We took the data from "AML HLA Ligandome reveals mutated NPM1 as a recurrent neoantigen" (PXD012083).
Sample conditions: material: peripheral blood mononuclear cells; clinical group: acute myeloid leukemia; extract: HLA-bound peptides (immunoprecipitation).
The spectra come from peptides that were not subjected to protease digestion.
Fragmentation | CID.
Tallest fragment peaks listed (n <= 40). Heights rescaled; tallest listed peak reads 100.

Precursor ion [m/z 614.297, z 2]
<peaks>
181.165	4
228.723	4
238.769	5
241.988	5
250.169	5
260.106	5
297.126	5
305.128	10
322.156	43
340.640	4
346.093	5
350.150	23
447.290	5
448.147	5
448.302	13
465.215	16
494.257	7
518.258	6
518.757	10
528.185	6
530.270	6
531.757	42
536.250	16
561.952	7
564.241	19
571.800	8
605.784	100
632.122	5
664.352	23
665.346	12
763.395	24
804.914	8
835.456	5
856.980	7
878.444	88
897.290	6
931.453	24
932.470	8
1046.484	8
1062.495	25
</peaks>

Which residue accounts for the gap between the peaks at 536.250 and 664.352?
The gap comes to 128.102. The residue that fits is lysine (K), residue mass 128.095.

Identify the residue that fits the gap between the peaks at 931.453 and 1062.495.
The gap equals 131.042 and corresponds to methionine (M), which has a residue mass of 131.040.

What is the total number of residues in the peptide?
Length: 10 residues.

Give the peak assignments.
297.126 y2, 322.156 a2, 350.150 b2, 465.215 y4, 531.757 b9^2, 536.250 y5, 564.241 b4, 605.784 precursor-17^2, 664.352 y6, 878.444 y8, 931.453 b8, 1062.495 b9

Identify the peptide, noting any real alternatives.
WYDVKAPAMF
Assignment confidence: very high, 99%
Close rivals: none